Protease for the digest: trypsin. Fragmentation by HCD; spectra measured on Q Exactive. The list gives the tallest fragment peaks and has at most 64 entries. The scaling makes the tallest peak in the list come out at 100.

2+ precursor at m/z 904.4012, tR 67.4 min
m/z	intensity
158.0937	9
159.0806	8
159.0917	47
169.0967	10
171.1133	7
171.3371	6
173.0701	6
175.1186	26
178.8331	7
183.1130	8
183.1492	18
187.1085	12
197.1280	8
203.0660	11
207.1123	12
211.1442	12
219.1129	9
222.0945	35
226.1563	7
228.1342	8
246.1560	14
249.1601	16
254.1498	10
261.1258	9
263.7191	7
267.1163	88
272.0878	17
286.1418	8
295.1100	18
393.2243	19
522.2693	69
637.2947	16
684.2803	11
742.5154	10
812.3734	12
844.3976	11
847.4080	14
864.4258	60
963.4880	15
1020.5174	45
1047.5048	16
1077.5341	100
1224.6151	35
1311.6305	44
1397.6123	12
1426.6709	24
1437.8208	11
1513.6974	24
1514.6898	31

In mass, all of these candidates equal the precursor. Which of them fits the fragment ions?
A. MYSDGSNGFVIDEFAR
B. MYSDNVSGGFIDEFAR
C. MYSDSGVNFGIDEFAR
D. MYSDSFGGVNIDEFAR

Best fit: D
Matched ions (b and y): 9 for A, 9 for B, 10 for C and 14 for D.

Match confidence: 99%
Labelled peaks:
158.09,y1-NH3
175.12,y1
203.07,int(SD)
219.11,int(FA)
228.13,int(NI)
246.16,y2
267.12,a2
295.11,b2
393.22,y3
522.27,y4
637.29,y5
847.41,y7-NH3
864.43,y7
963.49,y8
1020.52,y9
1077.53,y10
1224.62,y11
1311.63,y12
1426.67,y13
1513.70,y14
1514.69,y14 M+1